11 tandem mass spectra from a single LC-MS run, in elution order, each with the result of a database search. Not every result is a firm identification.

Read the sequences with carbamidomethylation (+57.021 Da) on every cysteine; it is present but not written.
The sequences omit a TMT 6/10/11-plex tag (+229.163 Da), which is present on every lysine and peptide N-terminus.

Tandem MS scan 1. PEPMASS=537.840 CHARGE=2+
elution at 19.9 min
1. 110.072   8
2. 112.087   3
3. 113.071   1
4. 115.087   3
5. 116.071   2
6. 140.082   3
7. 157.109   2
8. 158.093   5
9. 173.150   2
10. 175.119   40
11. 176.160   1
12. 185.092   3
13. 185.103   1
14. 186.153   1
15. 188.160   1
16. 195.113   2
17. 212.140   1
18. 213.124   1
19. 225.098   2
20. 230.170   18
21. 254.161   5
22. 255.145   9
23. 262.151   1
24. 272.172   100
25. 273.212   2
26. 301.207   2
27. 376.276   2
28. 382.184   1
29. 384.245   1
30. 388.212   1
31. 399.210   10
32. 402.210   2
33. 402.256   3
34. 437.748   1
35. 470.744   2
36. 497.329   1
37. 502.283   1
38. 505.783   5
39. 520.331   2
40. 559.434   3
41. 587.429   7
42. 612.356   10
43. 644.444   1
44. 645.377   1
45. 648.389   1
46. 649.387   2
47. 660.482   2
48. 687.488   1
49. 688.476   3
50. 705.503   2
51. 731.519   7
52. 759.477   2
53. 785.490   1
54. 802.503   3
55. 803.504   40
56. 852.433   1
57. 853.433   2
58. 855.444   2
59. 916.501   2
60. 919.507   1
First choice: unassigned

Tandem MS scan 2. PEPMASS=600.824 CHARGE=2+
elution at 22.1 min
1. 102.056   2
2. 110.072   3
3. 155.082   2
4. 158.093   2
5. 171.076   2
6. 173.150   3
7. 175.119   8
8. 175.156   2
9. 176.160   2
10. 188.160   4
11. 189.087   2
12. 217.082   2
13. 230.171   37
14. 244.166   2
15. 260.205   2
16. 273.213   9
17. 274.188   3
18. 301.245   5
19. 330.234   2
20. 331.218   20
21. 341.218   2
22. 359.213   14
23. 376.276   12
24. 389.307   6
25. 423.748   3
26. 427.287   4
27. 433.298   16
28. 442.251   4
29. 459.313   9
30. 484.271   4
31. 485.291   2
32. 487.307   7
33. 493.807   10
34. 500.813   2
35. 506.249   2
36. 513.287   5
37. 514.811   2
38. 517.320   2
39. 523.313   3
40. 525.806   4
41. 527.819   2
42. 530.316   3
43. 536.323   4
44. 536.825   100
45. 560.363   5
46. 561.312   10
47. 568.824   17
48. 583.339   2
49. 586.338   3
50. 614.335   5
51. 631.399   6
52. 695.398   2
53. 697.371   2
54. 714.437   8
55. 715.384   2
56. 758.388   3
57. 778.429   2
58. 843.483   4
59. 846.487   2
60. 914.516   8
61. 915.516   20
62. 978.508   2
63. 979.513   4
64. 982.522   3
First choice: no confident match

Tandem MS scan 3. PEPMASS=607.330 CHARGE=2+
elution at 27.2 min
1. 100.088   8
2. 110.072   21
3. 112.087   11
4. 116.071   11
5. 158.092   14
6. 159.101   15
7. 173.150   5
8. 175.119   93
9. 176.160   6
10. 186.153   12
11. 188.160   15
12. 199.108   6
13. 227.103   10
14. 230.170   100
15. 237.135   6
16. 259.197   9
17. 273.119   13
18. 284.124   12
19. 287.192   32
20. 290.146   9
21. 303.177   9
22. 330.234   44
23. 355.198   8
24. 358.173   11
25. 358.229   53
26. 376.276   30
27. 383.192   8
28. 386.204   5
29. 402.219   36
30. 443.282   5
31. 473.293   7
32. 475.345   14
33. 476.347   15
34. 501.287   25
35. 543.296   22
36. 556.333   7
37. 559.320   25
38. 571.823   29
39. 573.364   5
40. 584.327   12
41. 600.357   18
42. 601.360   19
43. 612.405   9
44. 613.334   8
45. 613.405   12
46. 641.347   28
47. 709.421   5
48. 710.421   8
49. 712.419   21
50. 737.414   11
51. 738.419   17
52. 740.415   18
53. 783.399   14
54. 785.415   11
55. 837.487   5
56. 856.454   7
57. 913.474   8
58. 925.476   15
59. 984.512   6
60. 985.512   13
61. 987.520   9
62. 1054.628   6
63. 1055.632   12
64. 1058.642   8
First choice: no reliable match

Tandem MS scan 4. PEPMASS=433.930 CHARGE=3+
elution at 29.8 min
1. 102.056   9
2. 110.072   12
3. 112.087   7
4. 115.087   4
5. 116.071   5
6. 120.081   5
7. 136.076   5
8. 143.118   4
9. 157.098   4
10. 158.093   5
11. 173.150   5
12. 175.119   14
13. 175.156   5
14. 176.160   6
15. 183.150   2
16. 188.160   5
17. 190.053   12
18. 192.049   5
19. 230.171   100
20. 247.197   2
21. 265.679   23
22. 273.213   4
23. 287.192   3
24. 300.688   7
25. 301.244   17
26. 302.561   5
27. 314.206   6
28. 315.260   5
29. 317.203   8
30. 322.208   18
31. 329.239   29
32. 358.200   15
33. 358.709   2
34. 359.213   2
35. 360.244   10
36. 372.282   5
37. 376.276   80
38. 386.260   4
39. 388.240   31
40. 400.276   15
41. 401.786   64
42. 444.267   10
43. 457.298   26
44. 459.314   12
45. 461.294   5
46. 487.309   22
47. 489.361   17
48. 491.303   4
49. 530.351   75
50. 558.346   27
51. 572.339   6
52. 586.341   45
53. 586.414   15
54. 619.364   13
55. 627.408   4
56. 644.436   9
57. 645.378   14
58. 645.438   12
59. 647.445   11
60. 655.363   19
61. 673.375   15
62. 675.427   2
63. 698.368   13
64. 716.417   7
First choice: VAGESPPGK (probable)
Elemental formula: C52[13C]8H100N12[15N]2O17
Monoisotopic mass: 1298.7600 Da
Share of listed intensity explained: 54%
Source protein: Alpha-protein kinase 3 (Alpk3, Q924C5)
What each peak is:
whole tag 230.171
y1 376.276
y3 530.351
b4 586.341
b1 329.239
a4 558.346
b3 457.298
y3(2+) 265.679
b5-H2O 655.363
a1 301.244
b2 400.276
b5 673.375
a5 645.378
imm(E) 102.056
y4(2+) 314.206
a2 372.282
y4 627.408

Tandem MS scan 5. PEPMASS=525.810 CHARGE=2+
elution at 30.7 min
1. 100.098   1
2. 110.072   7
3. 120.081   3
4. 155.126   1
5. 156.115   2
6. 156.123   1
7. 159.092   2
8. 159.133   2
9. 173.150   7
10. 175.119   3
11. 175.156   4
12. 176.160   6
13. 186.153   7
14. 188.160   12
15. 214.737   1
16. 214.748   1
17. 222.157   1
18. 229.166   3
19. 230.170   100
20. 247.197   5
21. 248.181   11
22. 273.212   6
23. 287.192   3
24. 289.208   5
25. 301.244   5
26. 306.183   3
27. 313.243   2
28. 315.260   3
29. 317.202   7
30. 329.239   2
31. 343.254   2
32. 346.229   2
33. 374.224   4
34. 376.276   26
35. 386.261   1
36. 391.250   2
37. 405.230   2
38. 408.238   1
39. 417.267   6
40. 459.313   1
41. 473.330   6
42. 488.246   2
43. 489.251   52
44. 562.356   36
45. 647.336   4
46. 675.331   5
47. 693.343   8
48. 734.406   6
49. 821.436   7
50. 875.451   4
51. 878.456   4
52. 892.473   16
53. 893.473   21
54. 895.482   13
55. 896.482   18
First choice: unknown

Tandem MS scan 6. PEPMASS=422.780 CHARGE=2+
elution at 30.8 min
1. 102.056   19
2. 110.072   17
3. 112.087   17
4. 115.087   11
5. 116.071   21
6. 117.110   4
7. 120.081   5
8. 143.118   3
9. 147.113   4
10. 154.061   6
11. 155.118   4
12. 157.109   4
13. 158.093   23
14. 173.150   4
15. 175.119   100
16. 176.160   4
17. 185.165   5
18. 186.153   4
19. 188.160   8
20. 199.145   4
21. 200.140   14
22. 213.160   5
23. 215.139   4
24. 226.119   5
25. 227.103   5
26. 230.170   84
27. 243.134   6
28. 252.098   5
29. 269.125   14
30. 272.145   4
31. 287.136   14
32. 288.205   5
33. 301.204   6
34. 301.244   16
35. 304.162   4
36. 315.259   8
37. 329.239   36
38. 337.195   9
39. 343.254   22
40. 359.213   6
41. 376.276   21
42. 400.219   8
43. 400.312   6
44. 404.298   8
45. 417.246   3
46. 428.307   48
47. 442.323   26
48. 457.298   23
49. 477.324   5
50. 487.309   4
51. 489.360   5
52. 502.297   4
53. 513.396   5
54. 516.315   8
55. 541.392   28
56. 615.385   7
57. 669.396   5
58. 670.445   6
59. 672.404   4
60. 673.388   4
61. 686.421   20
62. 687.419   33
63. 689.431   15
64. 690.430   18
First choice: no peptide assigned

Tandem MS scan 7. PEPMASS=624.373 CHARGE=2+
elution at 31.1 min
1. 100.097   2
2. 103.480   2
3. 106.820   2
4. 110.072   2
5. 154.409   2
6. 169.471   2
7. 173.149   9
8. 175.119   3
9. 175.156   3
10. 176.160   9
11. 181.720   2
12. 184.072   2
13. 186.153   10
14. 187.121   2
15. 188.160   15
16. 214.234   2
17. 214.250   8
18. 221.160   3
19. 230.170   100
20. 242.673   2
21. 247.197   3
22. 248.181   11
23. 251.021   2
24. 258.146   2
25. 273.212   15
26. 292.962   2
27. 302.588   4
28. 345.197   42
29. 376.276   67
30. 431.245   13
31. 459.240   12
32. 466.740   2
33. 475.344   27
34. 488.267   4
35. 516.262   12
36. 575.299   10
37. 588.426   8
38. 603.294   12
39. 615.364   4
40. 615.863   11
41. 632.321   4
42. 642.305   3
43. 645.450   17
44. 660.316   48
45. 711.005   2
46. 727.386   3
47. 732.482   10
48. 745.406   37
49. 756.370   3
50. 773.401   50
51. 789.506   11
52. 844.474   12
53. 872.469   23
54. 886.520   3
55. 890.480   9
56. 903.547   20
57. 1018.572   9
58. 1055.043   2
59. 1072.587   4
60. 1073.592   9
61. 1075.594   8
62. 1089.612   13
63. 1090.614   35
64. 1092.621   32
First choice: unknown

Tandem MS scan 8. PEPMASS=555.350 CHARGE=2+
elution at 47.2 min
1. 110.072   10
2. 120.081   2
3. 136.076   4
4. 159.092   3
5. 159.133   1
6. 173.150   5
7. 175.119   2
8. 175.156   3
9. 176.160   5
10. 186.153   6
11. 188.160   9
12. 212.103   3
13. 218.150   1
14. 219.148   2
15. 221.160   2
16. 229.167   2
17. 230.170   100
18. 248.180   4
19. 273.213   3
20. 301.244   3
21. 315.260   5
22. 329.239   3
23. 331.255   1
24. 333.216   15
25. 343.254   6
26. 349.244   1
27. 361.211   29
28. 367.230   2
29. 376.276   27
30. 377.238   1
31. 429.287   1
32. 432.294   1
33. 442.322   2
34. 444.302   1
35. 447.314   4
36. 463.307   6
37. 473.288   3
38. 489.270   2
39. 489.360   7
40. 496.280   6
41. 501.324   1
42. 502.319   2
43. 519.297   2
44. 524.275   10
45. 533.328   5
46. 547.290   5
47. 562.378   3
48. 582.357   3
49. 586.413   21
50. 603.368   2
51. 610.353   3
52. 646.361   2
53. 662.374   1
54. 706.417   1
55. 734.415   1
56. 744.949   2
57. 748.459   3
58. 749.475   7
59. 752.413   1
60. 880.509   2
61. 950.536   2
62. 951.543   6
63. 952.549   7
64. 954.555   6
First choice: not identified

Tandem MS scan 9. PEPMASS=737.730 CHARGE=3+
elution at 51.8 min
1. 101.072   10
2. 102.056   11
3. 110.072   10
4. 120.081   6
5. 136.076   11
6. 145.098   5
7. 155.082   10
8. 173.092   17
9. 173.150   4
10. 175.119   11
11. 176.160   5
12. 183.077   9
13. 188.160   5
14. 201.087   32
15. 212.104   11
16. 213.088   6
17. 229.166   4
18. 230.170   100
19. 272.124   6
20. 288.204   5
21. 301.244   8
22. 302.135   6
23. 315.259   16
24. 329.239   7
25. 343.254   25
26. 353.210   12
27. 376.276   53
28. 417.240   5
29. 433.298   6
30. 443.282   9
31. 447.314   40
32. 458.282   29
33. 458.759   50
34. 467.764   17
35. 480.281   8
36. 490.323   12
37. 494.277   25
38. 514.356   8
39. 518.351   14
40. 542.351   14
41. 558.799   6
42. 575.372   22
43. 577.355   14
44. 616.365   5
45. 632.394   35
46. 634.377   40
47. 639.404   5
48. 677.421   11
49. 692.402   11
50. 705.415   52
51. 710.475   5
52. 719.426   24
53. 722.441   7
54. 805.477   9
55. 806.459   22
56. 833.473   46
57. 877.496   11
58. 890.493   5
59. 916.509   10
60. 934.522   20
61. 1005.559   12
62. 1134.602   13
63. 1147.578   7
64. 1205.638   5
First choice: SRSFQVAEACAVAGDGK (possible)
What each peak is:
whole tag 230.170
y1 376.276
b6-H2O(2+) 458.759
b7-H2O(2+) 494.277
b6 934.522
b6(2+) 467.764
b8 1134.602
b7 1005.559
imm(E) 102.056
imm(Q) 101.072
b6-H2O 916.509
y2 433.298
int(AEA) 272.124
imm(F) 120.081
b8-H2O(2+) 558.799
b9 1205.638

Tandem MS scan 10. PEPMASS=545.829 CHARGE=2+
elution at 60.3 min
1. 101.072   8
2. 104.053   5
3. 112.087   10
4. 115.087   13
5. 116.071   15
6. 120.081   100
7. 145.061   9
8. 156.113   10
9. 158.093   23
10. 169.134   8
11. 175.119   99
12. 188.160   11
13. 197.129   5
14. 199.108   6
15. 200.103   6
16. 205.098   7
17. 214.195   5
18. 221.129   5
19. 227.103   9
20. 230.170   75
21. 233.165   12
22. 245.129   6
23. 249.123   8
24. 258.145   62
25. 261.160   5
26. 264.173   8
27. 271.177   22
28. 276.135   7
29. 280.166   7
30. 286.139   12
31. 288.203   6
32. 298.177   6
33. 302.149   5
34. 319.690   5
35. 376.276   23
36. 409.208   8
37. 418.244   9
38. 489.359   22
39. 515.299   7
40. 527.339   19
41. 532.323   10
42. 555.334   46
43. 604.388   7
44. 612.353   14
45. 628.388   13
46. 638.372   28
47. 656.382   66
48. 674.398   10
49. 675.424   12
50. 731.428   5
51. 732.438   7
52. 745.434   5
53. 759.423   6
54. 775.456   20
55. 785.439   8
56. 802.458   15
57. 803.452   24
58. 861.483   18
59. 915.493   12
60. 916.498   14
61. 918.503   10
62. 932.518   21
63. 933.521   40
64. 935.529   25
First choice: no confident match

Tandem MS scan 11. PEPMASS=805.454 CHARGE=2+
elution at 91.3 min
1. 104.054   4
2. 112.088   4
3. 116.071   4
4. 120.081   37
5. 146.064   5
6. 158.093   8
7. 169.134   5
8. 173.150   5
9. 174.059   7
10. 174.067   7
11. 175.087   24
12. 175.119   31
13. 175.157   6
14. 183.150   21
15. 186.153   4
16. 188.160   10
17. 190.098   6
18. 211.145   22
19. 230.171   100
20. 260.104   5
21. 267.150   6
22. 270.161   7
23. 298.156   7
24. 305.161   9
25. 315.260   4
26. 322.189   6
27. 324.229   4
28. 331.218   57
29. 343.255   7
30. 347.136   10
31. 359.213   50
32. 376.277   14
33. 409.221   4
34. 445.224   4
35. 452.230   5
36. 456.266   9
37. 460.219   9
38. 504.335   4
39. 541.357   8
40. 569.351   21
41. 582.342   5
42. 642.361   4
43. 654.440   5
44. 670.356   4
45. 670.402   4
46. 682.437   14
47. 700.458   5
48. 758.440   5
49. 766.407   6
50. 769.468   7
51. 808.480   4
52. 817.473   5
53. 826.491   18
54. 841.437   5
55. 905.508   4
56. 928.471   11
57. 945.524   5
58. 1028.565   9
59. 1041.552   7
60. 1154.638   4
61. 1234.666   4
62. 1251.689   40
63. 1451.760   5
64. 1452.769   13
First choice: unassigned

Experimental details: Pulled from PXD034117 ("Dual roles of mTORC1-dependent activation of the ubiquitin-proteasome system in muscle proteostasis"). The origin of the sample is Mus musculus. Recorded for this sample: material: skeletal muscle. For digestion, trypsin was used. Acquired on Q Exactive HF.